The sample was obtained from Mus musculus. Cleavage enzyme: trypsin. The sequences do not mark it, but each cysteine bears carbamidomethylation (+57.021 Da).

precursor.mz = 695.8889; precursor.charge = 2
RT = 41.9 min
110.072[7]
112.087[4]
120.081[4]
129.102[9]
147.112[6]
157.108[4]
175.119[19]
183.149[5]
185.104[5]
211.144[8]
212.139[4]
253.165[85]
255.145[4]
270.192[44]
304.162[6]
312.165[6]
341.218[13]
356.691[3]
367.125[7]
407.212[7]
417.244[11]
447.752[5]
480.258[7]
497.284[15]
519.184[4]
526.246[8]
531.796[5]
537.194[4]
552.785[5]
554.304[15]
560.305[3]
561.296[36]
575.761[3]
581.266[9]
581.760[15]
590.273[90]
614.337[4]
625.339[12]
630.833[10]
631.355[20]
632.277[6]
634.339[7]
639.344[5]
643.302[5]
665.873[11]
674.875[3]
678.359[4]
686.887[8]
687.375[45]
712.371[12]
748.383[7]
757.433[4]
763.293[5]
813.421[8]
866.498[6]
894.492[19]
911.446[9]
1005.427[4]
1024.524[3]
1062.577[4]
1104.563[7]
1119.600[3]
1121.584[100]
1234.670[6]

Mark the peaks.
y1 175.119 | y5 497.284 | y6 634.339 | y7 748.383 | y8 911.446 | y9 1024.524 | y10 1121.584 | y10(2+) 561.296 | y11(2+) 639.344 | b2 270.192 | b6 757.433 | b7 894.492 | b7(2+) 447.752 | b9 1062.577 | b9(2+) 531.796 | b10 1119.600 | b10(2+) 560.305 | y1-H2O 157.108 | y2-NH3 255.145 | y3-NH3 312.165 | y5-NH3 480.258 | y10-NH3 1104.563 | y10-NH3(2+) 552.785 | y11-NH3(2+) 630.833 | b2-NH3 253.165 | a7 866.498 | parent-H2O(2+) 686.887 | parent-NH3(2+) 687.375 | internal PL-CO 183.149 | internal PL 211.144 | H immonium 110.072 | R-NH3 immonium 112.087

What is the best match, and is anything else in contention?
1. LRPLYNHPAGPR	99%